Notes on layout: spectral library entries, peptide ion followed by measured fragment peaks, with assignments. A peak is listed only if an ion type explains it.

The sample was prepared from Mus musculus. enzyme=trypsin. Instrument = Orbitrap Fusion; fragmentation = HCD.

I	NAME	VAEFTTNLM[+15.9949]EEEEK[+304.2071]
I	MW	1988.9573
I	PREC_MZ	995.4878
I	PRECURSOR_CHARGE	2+
No.;m/z (Th);int;assignment
1;102.055;116;imm E
2;120.081;149;imm F
3;171.113;436;b2
4;300.156;574;b3
5;305.216;157;whole tag
6;329.183;237;int TNL
7;451.321;781;y1
8;580.363;619;y2
9;691.403;156;y3-18
10;709.408;719;y3
11;820.438;315;y4-18
12;838.450;732;y4
13;949.475;232;y5-18
14;967.495;999;y5
15;1050.530;926;y6-64
16;1096.514;215;y6-18
17;1114.528;552;y6
18;1163.611;440;y7-64
19;1277.651;290;y8-64
20;1378.698;273;y9-64
How sure: 99%

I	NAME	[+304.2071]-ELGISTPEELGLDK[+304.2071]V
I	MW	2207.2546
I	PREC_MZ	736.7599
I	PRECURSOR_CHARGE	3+
No.;m/z (Th);int;assignment
1;171.113;94;int LG
2;199.108;348;int TP
3;227.103;650;int PE
4;305.216;310;whole tag
5;328.151;114;int TPE
6;356.146;999;int PEE
7;434.258;286;b1
8;469.230;95;int PEEL
9;526.254;67;int PEELG
10;547.343;181;b2
11;550.390;625;y2
12;604.365;874;b3
13;661.423;80;int LDK[+304.2071]
14;665.417;732;y3
15;689.454;131;a4
16;717.450;880;b4
17;778.503;212;y4
18;786.472;347;b5-18
19;804.481;408;b5
20;835.524;756;y5
21;877.530;121;a6
22;887.518;797;b6-18
23;905.530;659;b6
24;948.605;103;y6
25;1077.641;75;y7
26;1260.667;154;b9
How sure: 99%

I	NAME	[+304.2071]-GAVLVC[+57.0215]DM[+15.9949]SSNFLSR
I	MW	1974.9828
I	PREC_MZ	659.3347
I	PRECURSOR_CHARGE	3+
No.;m/z (Th);int;assignment
1;120.081;125;imm F
2;158.092;40;y1-17
3;175.119;122;y1
4;262.151;154;y2
5;276.065;72;int C[+57.0215]D
6;305.216;84;whole tag
7;362.237;42;b1
8;375.235;63;y3
9;405.279;51;a2
10;423.100;45;int C[+57.0215]DM[+15.9949]
11;433.274;365;b2
12;504.348;126;a3
13;522.305;92;y4
14;532.343;959;b3
15;617.432;72;a4
16;636.348;77;y5
17;645.427;999;b4
18;723.380;184;y6
19;744.496;203;b5
20;792.401;53;y7-18
21;810.412;298;y7
22;893.450;238;y8-64
23;1008.476;215;y9-64
24;1072.472;73;y9
25;1168.507;277;y10-64
26;1232.506;80;y10
27;1267.576;47;y11-64
How sure: 99%